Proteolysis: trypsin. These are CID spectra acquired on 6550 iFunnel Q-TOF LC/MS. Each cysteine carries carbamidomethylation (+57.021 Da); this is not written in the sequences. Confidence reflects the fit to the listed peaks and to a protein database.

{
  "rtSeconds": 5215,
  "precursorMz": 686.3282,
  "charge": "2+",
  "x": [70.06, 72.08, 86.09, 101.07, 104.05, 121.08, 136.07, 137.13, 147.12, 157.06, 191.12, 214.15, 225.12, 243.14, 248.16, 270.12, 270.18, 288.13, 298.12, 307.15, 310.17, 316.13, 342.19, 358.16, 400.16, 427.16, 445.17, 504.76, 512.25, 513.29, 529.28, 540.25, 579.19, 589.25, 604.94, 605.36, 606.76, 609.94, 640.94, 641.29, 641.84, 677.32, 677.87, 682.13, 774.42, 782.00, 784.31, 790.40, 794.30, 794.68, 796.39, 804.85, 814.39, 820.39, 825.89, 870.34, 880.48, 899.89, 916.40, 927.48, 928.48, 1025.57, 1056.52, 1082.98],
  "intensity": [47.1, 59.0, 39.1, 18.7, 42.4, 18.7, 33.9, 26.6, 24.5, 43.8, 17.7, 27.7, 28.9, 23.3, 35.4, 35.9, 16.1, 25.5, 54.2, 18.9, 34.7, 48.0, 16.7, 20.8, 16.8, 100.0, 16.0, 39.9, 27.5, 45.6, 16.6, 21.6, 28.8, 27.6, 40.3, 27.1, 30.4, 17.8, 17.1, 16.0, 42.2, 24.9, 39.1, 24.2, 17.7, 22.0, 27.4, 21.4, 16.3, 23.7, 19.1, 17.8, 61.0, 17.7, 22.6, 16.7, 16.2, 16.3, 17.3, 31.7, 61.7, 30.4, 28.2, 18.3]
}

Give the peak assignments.
y(1) (147.12); y(2) (310.17); y(6) (814.39); y(7) (927.48); y(8) (1056.52); b(2) (316.13); b(3) (445.17); y(6)-18 (796.39); b(2)-18 (298.12); b(3)-18 (427.16); b(4)-18 (540.25); b(6)-18 (784.31); a(2) (288.13); parent-18^2+ (677.32); int(IED) (358.16); immonium L/I (86.09)

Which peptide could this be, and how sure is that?
EWEIEDLFYK
Estimated confidence: 99%

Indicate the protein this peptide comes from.
Serine/arginine-rich splicing factor 1 (L484_003257, W9RYT8, Morus notabilis), residues 20 to 29.

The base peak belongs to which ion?
The identity of the m/z 427.16 peak is b(3)-18: the first 3 residues (EWE), charge 1+ after loss of water.

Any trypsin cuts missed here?
No missed cleavages.

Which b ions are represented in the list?
b2 and b3.